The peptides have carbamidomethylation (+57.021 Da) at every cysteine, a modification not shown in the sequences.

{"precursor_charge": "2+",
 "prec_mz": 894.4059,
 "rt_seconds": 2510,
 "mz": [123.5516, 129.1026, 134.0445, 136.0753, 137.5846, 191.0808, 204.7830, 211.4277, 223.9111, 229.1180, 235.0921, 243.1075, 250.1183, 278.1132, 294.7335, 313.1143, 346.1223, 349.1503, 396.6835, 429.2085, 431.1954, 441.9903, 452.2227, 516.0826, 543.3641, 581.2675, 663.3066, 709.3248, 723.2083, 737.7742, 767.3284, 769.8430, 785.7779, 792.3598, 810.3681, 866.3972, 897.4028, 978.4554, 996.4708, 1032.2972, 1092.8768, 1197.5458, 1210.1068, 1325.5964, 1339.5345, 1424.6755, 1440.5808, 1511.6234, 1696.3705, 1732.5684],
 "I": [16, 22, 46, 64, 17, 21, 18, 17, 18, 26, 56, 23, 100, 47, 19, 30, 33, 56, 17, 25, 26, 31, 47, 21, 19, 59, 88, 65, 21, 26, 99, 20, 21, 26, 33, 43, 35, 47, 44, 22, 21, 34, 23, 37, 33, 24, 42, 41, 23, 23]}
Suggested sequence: HTDNLQTSVSNQVETD
Confidence: 99%
Modifications: none
Formula: C71H114N22O32
Precursor mass error: +0.2 ppm
Matched intensity: 34%
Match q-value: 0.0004
Organism: Sparus aurata
Peak annotations:
ion	m/z
y1 +D	134.04
y2 +T	235.09
b5	581.27
b6 +Q	709.32
b7 +T	810.37
b8 +S	897.40
b9 +V	996.47
b11 +SN	1197.55
b12 +Q	1325.60
b12^2	663.31
b13 +V	1424.68
y3-H2O	346.12
b7-H2O	792.36
internal-VSNQ	429.21

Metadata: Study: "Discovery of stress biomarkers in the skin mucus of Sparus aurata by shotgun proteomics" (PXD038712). The sample analysed here came from Sparus aurata. The sample: material: skin mucus; treatment: hypoxia. Protein digestion was performed with trypsin. Source instrument: Q Exactive.